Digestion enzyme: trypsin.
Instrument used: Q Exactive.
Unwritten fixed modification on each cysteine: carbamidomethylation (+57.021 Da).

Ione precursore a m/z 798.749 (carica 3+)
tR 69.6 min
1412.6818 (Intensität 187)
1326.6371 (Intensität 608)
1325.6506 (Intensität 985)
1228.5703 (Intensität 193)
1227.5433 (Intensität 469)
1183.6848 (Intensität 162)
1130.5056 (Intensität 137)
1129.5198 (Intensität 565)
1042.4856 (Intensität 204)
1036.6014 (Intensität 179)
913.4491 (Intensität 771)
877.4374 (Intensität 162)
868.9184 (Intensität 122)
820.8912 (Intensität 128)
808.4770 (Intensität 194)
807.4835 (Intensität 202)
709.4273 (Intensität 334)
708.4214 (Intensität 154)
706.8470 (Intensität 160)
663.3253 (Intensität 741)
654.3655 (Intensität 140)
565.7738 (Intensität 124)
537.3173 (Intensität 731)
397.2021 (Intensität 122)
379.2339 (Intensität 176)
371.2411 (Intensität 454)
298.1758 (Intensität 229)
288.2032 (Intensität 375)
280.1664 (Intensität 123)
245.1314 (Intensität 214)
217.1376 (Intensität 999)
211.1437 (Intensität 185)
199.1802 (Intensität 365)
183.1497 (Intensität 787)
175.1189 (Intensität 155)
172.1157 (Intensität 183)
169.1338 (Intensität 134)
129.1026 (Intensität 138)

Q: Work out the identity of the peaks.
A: y(1) 175.1189 | y(2) 288.2032 | y(6) 654.3655 | y(9) 913.4491 | y(10) 1042.4856 | y(11) 1129.5198 | y(13) 1325.6506 | y(13)++ 663.3253 | y(14) 1412.6818 | y(14)++ 706.8470 | y(16)++ 820.8912 | y(17)++ 877.4374 | b(2) 245.1314 | y(17)-NH3++ 868.9184 | a(2) 217.1376 | internal IP-CO 183.1497 | internal IP 211.1437 | internal PLS-H2O 280.1664 | internal PLS 298.1758

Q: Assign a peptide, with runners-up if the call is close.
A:
#1 MIPLSVLDLSPVSEGSDAAHSLR | 99%

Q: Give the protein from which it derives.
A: Luciferase-like monooxygenase (BruAb1_1093, Q57D50), residues 1 to 23.

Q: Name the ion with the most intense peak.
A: It is a(2) at m/z 217.1376: the first 2 residues (MI), charge 1+, minus CO.